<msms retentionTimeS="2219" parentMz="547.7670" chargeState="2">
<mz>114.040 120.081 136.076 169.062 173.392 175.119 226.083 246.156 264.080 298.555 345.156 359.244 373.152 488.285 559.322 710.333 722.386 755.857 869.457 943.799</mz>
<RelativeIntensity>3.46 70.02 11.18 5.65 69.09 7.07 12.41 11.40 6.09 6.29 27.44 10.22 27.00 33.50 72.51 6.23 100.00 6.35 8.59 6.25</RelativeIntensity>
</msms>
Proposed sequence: AN(-nh3)GFYAEIAR (75%)
Measured neutral mass: 1093.519 Da
Peak annotations:
m/z 120.081: F immonium
m/z 136.076: Y immonium
m/z 169.062: b2
m/z 175.119: y1
m/z 226.083: b3
m/z 246.156: y2
m/z 345.156: a4
m/z 359.244: y3
m/z 373.152: b4
m/z 488.285: y4
m/z 559.322: y5
m/z 722.386: y6
m/z 869.457: y7

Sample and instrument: The sample comes from Ferrimicrobium acidiphilum DSM 19497. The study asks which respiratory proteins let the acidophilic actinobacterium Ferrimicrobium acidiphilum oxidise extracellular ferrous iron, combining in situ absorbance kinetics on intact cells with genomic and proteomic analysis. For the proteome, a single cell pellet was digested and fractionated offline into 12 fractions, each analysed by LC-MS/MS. The sample: run type: fraction series; strain: DSM 19497; material: cells; fraction: basic reverse phase fraction 07. Digestion enzyme: trypsin. Which instrument and fragmentation? Orbitrap Fusion and HCD.